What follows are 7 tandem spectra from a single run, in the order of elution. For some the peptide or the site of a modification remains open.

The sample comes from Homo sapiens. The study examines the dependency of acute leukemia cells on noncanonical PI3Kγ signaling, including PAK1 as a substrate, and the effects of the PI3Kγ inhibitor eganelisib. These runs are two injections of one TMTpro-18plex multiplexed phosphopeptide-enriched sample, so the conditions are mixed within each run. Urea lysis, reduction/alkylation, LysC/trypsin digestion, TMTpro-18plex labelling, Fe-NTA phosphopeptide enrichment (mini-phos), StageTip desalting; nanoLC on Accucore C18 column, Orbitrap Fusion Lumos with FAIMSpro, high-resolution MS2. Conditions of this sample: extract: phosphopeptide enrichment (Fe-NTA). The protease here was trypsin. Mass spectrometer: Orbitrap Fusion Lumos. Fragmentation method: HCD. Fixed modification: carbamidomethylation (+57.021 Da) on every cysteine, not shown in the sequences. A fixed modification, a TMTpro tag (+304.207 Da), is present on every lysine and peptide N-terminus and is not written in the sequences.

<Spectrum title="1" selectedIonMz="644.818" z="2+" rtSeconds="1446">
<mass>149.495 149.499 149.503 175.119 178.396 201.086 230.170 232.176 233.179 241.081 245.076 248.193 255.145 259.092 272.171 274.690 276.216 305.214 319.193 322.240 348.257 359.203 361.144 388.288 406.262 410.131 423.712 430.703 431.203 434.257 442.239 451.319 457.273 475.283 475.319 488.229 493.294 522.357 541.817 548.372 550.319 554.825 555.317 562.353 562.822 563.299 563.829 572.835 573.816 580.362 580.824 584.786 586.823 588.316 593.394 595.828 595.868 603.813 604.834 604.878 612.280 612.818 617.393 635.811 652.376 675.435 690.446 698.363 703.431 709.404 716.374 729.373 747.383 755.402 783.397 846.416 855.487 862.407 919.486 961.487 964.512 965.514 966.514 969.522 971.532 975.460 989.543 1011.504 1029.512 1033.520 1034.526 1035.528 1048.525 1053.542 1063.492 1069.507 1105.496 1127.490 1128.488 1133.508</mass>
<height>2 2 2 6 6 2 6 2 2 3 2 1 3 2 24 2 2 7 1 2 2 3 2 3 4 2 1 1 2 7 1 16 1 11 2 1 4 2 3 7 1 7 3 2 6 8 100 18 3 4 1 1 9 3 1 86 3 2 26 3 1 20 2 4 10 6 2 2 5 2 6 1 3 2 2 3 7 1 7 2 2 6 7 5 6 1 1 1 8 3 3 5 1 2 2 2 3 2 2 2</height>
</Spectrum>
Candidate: TS[Phospho]PIM[Oxidation]SPR
Confidence in the match: uncertain, 50%
Lower-ranked matches: TSPIM[Oxidation]S[Phospho]PR [uncertain, 50%]
The site of the modification is ambiguous.
Peak assignments (first sequence): 175.119 is y(1); 272.171 is y(2); 359.203 is y(3); 716.374 is y(6); 406.262 is b(1); 783.397 is b(4); 255.145 is y(2)-17; 442.239 is y(4)-64; 488.229 is y(4)-18; 652.376 is y(6)-64; 698.363 is y(6)-18; 475.283 is b(2)-98; 919.486 is b(6)-98; 755.402 is a(4); 595.828 is parent-98^2; 612.818 is parent-64^2; 635.811 is parent-18^2; 305.214 is tag ion

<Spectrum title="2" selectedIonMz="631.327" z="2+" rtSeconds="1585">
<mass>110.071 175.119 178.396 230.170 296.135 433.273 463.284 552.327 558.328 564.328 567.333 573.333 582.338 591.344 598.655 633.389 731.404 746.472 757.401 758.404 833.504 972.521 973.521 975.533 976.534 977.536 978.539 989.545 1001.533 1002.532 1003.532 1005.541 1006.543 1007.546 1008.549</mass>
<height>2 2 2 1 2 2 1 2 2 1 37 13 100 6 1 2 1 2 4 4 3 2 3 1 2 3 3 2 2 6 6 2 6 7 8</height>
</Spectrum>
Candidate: QLSLSS[Phospho]SR
Confidence in the match: uncertain, 50%
Lower-ranked matches: QLSLSSS[Phospho]R [uncertain, 45%]
The site of the modification is ambiguous.
Peak assignments (first sequence): 175.119 is y(1); 433.273 is b(1); 633.389 is b(3); 746.472 is b(4); 833.504 is b(5); 731.404 is y(7)-98; 582.338 is parent-98^2

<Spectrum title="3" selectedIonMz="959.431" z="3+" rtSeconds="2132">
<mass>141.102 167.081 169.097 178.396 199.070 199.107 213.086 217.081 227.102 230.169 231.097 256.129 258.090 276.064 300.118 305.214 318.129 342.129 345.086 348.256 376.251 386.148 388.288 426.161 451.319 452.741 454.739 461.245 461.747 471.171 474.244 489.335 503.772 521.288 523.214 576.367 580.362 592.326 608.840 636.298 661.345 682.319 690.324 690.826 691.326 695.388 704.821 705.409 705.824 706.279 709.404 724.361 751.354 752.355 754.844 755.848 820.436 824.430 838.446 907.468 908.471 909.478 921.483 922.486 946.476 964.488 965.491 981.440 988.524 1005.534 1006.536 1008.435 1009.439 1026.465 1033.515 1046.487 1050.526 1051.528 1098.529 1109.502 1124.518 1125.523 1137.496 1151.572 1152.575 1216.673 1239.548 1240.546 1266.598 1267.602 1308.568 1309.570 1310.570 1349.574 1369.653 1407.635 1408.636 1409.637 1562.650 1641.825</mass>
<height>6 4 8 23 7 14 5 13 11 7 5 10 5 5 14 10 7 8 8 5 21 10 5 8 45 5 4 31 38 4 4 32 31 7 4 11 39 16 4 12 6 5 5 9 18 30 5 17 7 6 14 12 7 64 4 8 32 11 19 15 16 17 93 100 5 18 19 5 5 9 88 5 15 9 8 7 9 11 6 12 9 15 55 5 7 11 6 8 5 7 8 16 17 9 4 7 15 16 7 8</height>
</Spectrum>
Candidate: SEACPCQPDSGS[Phospho]PLPAEEEK
Confidence in the match: favoured, 65%
Lower-ranked matches: SEACPCQPDS[Phospho]GSPLPAEEEK [outside chance, 25%]
The site of the modification is ambiguous.
Peak assignments (first sequence): 451.319 is y(1); 580.362 is y(2); 709.404 is y(3); 838.446 is y(4); 909.478 is y(5); 1006.536 is y(6); 503.772 is y(6)^2; 1216.673 is y(8); 608.840 is y(8)^2; 521.288 is b(2); 592.326 is b(3); 752.355 is b(4); 1009.439 is b(6); 1137.496 is b(7); 1349.574 is b(9); 820.436 is y(4)-18; 988.524 is y(6)-18; 755.848 is y(11)-17^2; 1641.825 is y(13)-98; 1562.650 is b(12)-98; 724.361 is a(4); 981.440 is a(6); 1109.502 is a(7); 300.118 is internal PDS; 386.148 is internal PCQ; 305.214 is tag ion

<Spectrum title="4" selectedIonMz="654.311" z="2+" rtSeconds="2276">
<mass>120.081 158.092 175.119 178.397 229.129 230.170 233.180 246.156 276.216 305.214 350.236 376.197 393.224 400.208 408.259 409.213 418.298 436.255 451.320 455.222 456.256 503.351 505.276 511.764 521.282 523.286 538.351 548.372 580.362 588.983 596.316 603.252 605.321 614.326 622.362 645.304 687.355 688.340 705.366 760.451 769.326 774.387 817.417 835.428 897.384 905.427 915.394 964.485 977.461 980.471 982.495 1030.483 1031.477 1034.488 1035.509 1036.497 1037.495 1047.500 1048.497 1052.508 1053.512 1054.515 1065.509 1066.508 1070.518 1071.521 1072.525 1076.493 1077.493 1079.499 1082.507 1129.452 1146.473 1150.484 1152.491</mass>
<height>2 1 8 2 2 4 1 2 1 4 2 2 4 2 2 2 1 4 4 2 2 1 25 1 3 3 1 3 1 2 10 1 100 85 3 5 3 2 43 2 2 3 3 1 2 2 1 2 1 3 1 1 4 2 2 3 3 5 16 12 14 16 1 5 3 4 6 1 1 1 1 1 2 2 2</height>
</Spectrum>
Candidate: MS[Phospho]PSQFAR
Confidence in the match: secure, 99%
Modifications: phosphorylation on S2
Molecular formula: C47[13C]7H88N13[15N]2O18PS
Calculated monoisotopic mass: 1306.6066 Da
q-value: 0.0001
Stretches of unproven order: P3-S4
Peak assignments: 175.119 is y(1); 246.156 is y(2); 393.224 is y(3); 521.282 is y(4); 705.366 is y(6); 436.255 is b(1); 603.252 is b(2); 915.394 is b(5); 158.092 is y(1)-17; 229.129 is y(2)-17; 376.197 is y(3)-17; 687.355 is y(6)-18; 688.340 is y(6)-17; 774.387 is y(7)-98; 505.276 is b(2)-98; 769.326 is b(4)-18; 817.417 is b(5)-98; 897.384 is b(5)-18; 964.485 is b(6)-98; 408.259 is a(1); 605.321 is parent-98^2; 645.304 is parent-18^2; 120.081 is immonium F; 305.214 is tag ion

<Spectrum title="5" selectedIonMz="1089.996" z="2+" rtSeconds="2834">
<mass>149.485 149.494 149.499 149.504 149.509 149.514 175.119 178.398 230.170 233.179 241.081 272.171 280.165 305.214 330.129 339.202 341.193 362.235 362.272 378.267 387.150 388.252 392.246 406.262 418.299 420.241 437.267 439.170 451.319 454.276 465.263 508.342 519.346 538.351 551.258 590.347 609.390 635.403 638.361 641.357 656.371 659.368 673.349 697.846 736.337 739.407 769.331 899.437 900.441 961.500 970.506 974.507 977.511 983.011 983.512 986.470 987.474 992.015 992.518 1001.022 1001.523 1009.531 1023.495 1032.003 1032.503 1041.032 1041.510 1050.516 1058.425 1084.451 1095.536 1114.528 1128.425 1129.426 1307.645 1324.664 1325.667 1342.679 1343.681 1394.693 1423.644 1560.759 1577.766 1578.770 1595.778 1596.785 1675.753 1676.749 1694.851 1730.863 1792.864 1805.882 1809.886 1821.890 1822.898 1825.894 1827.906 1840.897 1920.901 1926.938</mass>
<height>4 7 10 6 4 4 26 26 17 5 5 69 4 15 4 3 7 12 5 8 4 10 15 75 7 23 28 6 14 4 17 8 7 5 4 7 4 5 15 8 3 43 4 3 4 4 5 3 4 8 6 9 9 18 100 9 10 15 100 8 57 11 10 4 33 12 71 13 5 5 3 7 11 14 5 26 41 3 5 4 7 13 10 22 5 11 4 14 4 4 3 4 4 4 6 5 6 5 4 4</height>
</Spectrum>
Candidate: TPSS[Phospho]PLQSCTPSLS[Phospho]PR
Confidence in the match: secure, 99%
Modifications: phosphorylation on S4 and phosphorylation on S14
Molecular formula: C79[13C]7H146N22[15N]2O35P2S
Calculated monoisotopic mass: 2177.9754 Da
Stretches of unproven order: P2-S3, S4-Q7, S8-T10, P11-L13
Peak assignments: 175.119 is y(1); 272.171 is y(2); 439.170 is y(3); 736.337 is y(6); 1084.451 is y(9); 406.262 is b(1); 590.347 is b(3); 1095.536 is b(7); 341.193 is y(3)-98; 454.276 is y(4)-98; 638.361 is y(6)-98; 739.407 is y(7)-98; 899.437 is y(8)-98; 986.470 is y(9)-98; 1114.528 is y(10)-98; 1324.664 is y(12)-98; 1675.753 is y(15)-98; 659.368 is b(4)-98; 378.267 is a(1); 339.202 is internal PLQ; 305.214 is tag ion; 900.441 is y(8)-98 M+1; 987.474 is y(9)-98 M+1; 1325.667 is y(12)-98 M+1

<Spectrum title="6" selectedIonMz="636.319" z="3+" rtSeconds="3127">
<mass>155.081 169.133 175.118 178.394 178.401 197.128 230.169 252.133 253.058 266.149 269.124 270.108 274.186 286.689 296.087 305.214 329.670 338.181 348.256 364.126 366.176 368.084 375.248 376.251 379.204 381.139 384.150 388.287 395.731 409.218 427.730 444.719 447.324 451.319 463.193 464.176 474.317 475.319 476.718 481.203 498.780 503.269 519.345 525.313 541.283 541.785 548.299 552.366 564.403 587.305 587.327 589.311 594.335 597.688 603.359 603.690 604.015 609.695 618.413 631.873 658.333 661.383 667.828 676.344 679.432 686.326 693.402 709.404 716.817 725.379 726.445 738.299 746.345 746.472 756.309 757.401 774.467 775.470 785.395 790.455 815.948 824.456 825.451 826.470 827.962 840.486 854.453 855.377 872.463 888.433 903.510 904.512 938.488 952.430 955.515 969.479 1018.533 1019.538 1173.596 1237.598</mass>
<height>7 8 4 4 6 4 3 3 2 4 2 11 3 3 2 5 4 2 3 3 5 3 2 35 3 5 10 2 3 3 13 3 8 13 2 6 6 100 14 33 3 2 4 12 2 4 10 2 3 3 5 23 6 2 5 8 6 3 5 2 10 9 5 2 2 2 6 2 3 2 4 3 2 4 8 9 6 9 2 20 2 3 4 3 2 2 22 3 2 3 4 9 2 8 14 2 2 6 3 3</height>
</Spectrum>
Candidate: AVPPGNDPVS[Phospho]PAM[Oxidation]VR
Confidence in the match: secure, 99%
Modifications: phosphorylation on S10 and oxidation on M13
Molecular formula: C73[13C]7H133N20[15N]2O27PS
Calculated monoisotopic mass: 1905.9344 Da
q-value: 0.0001
Stretches of unproven order: P3-G5, P11-M13
Peak assignments: 175.118 is y(1); 274.186 is y(2); 589.311 is y(5); 756.309 is y(6); 855.377 is y(7); 952.430 is y(8); 476.718 is y(8)^2; 716.817 is y(13)^2; 376.251 is b(1); 475.319 is b(2); 726.445 is b(5); 840.486 is b(6); 955.515 is b(7); 525.313 is y(5)-64; 658.333 is y(6)-98; 738.299 is y(6)-18; 329.670 is y(6)-98^2; 757.401 is y(7)-98; 379.204 is y(7)-98^2; 854.453 is y(8)-98; 888.433 is y(8)-64; 427.730 is y(8)-98^2; 444.719 is y(8)-64^2; 969.479 is y(9)-98; 1237.598 is y(12)-98; 667.828 is y(13)-98^2; 938.488 is b(7)-17; 348.256 is a(1); 447.324 is a(2); 155.081 is internal PG; 169.133 is internal VP-28; 197.128 is internal VP; 252.133 is internal PPG; 269.124 is internal PGN; 364.126 is internal PVS[Phospho]; 366.176 is internal PPGN; 384.150 is internal PGND; 481.203 is internal PPGND; 305.214 is tag ion

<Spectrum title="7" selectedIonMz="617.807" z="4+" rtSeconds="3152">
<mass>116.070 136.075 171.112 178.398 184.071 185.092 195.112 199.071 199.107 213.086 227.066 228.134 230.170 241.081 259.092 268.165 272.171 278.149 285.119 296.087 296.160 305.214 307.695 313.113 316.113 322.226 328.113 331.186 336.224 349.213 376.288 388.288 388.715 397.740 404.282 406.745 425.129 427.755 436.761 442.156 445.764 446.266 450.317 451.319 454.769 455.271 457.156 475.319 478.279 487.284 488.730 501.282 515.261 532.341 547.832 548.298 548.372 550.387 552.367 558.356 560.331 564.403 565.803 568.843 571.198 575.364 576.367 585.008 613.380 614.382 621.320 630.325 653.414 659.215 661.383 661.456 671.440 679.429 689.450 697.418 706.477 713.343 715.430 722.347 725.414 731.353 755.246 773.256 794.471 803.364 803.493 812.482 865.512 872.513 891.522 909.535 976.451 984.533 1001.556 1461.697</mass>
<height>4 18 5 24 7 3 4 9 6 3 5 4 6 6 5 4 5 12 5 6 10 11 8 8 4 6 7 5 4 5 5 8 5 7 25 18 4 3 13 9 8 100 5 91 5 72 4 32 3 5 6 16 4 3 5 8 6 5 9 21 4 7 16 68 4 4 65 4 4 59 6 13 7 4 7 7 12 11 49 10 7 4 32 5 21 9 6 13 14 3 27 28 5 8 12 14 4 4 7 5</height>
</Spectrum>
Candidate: VATLNS[Phospho]EEESDPPTYK
Confidence in the match: secure, 99%
Modifications: phosphorylation on S6
Molecular formula: C92[13C]14H169N20[15N]4O40P
Calculated monoisotopic mass: 2467.2017 Da
Stretches of unproven order: S6-D11
Peak assignments: 451.319 is y(1); 614.382 is y(2); 307.695 is y(2)^2; 715.430 is y(3); 812.482 is y(4); 406.745 is y(4)^2; 909.535 is y(5); 455.271 is y(5)^2; 404.282 is b(1); 475.319 is b(2); 576.367 is b(3); 689.450 is b(4); 803.493 is b(5); 697.418 is y(3)-18; 349.213 is y(3)-18^2; 794.471 is y(4)-18; 397.740 is y(4)-18^2; 891.522 is y(5)-18; 446.266 is y(5)-18^2; 558.356 is b(3)-18; 671.440 is b(4)-18; 872.513 is b(6)-98; 1001.556 is b(7)-98; 1461.697 is b(11)-98; 376.288 is a(1); 548.372 is a(3); 661.456 is a(4); 171.112 is internal PT-28; 185.092 is internal DP-28; 195.112 is internal PP; 199.107 is internal PT; 213.086 is internal DP; 228.134 is internal LN; 241.081 is internal EE-18; 259.092 is internal EE; 278.149 is internal PPT-18; 296.160 is internal PPT; 136.075 is immonium Y; 305.214 is tag ion